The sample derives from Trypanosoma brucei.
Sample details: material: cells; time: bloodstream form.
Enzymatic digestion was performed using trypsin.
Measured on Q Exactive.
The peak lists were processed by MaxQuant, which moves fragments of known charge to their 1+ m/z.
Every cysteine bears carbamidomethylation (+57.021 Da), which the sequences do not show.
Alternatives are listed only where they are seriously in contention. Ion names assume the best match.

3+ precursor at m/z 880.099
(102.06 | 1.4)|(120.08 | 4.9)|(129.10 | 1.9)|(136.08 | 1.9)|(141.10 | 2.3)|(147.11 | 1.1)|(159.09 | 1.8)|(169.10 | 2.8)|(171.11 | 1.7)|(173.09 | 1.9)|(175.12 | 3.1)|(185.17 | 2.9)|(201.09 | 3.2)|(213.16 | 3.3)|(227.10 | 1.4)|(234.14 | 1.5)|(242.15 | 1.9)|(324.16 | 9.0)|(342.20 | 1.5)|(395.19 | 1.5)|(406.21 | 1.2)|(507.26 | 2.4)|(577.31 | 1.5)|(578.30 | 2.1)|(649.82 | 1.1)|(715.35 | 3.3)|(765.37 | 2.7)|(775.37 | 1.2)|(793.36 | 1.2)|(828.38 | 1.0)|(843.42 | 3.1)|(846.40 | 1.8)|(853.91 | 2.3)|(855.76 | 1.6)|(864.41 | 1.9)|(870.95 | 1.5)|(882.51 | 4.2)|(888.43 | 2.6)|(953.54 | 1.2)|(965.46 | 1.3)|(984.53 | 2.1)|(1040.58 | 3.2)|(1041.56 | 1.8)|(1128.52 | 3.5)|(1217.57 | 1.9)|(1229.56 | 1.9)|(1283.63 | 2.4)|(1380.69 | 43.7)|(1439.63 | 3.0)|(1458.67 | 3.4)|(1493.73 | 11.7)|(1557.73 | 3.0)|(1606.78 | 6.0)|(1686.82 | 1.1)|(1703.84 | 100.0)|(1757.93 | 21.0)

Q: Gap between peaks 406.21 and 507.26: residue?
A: Gap 101.05: threonine (T), residue mass 101.05.

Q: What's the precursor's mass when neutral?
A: Take the m/z, subtract 1.00728, multiply what remains by 3, and you get 2637.275 Da.

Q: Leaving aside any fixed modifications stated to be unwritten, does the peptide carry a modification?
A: No modifications to list.

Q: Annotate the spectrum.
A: 102.06 [immonium E] | 120.08 [immonium F] | 129.10 [y1-H2O] | 141.10 [int. AP-CO] | 147.11 [y1] | 169.10 [int. AP] | 171.11 [int. GL] | 173.09 [a2] | 201.09 [b2] | 227.10 [int. PE] | 242.15 [int. GLA] | 324.16 [int. PPE] | 395.19 [int. APPE] | 406.21 [y3] | 507.26 [y4] | 578.30 [y5] | 715.35 [y6] | 775.37 [b8-H2O] | 843.42 [y16-H2O 2+] | 846.40 [b9-H2O] | 864.41 [b9] | 984.53 [y9] | 1283.63 [y12] | 1380.69 [y13] | 1606.78 [y15] | 1686.82 [y16-NH3] | 1703.84 [y16]

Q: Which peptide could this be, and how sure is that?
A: AEFTSSGLAAPPEPPSDLGVHATCVK
Confidence: firm, 99%

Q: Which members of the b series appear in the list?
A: b2 and b9.

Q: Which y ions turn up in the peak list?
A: y1, y3, y4, y5, y6, y9, y12, y13, y15 and y16.